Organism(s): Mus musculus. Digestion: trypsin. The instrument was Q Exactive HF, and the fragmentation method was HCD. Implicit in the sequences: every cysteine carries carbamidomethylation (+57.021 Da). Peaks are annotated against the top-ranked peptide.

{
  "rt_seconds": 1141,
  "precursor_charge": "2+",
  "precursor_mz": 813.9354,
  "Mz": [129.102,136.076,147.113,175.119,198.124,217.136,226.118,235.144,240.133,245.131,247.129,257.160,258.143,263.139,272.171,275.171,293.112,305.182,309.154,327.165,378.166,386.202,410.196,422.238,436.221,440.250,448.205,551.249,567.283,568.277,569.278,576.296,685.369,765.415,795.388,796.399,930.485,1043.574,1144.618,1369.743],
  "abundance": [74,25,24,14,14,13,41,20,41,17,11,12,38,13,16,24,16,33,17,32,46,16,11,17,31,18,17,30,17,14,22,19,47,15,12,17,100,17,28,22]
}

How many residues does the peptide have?
15 residues long.

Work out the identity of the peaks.
147.113 is y1 +K | 448.205 is y4 +GDE | 576.296 is y5 +K | 930.485 is y9 | 1043.574 is y10 +L | 1144.618 is y11 +T | 1369.743 is y13 +PQ | 685.369 is y13++ | 258.143 is b2 +EK | 129.102 is y1-H2O | 240.133 is b2-H2O | 567.283 is b5-NH3 | 309.154 is int(PQT-H2O) | 327.165 is int(PQT) | 440.250 is int(PQTL)

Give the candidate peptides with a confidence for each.
EKPQTLPSAVKGDEK, 99%

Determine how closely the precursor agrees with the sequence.
Theoretical m/z = 813.9385, thus error = -3.8 ppm.